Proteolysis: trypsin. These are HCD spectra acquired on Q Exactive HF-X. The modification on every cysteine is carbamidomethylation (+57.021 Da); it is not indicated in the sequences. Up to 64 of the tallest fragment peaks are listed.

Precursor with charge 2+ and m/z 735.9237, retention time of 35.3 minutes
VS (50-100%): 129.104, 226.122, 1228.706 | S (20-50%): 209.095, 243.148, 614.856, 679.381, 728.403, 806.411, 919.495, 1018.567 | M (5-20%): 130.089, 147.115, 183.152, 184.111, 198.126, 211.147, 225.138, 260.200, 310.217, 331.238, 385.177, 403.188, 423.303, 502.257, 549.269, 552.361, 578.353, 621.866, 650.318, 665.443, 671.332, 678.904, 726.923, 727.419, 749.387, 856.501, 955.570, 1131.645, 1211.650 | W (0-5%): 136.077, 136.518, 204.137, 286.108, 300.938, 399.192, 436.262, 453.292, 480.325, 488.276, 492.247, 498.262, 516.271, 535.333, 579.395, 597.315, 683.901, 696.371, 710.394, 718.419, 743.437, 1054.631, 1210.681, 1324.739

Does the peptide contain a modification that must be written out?
No reportable modification.

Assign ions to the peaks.
ion	m/z
y1-18	129.104
y1-17	130.089
y1	147.115
internal-PI-28	183.152
y2	204.137
internal-PI	211.147
b2-18	225.138
b2-17	226.122
b2	243.148
internal-PIV	310.217
internal-PIVI	423.303
b4-17	436.262
b4	453.292
internal-PIVIG	480.325
y6	492.247
b5-17	535.333
y7	549.269
b5	552.361
internal-PIVIGV	579.395
y14^2	614.856
y8	650.318
b6	665.443
y15^2	678.904
precursor-18^2	726.923
precursor-17^2	727.419
y9	749.387
y10	806.411
y11	919.495
y12	1018.567
y13	1131.645
y14	1228.706
b15	1324.739

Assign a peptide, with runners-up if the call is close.
NKPIVIGVTGGSGSGK (fairly confident)

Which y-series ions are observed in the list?
y1, y2, y6, y7, y8, y9, y10, y11, y12, y13, y14 and y15.

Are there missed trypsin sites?
None.

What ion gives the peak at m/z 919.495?
The annotation at m/z 919.495 is y11, which stands for the last 11 residues (IGVTGGSGSGK), charge 1+.